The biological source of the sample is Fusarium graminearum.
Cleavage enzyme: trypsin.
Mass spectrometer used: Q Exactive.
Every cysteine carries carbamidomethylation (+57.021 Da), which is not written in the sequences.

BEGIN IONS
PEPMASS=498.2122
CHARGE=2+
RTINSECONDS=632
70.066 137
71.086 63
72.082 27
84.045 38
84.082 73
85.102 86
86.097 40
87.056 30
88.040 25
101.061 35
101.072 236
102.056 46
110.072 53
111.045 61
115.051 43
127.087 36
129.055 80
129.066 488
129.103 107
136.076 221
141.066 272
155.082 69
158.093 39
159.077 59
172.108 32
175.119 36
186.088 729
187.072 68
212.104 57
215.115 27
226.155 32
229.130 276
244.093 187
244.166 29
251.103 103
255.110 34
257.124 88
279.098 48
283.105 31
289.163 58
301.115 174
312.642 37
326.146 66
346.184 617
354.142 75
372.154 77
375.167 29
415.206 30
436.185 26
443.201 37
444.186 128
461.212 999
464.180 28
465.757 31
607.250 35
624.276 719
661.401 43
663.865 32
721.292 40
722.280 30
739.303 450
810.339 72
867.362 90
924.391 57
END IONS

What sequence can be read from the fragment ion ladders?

The precursor has m/z 498.2122 and charge 2+, which gives a neutral mass of 994.410 Da.

y-ion series, C-terminus onward, starting at 19.018 (water plus a proton):
y? 289.163: +270.145 = a gap consistent with N + R
y? 346.184: +57.021 = G
y? 461.212: +115.028 = maybe D
y? 624.276: +163.064 = Y
y? 739.303: +115.027 = D
y? 810.339: +71.036 = A
y? 867.362: +57.023 = G
y? 924.391: +57.029 = G
How far from the last y ion to MH+? 71.03 = A

b series, read from the N-terminus, starting from a proton (1.007):
b? 129.066: +128.059 = a gap consistent with Q, or A + G
b? 186.088: +57.022 = G
b? 257.124: +71.036 = A
b? 372.154: +115.030 = D

From these steps alone: AGGADY[115.028 Da]G[270.145 Da].

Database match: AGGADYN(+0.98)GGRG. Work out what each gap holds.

- N(+0.98): calculated 115.027, observed 115.028
- GRG: calculated 270.144, observed 270.145
The peptide's calculated mass is 994.410 Da.

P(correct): 99%
Interpreted peaks: 87.056 = GG-CO internal | 88.040 = immonium D | 101.072 = a(2) | 115.051 = GG internal | 129.066 = b(2) | 136.076 = immonium Y | 158.093 = a(3) | 159.077 = AD-CO internal | 186.088 = b(3) | 187.072 = AD internal | 215.115 = y(2)-NH3 | 229.130 = a(4) | 244.093 = GAD internal | 251.103 = DY-CO internal | 257.124 = b(4) | 279.098 = DY internal | 289.163 = y(3) | 301.115 = GGAD internal | 312.642 = y(6) 2+ | 346.184 = y(4) | 354.142 = b(5)-H2O | 372.154 = b(5) | 444.186 = y(5)-NH3 | 461.212 = y(5) | 607.250 = y(6)-NH3 | 624.276 = y(6) | 721.292 = y(7)-H2O | 722.280 = y(7)-NH3 | 739.303 = y(7) | 810.339 = y(8) | 867.362 = y(9) | 924.391 = y(10)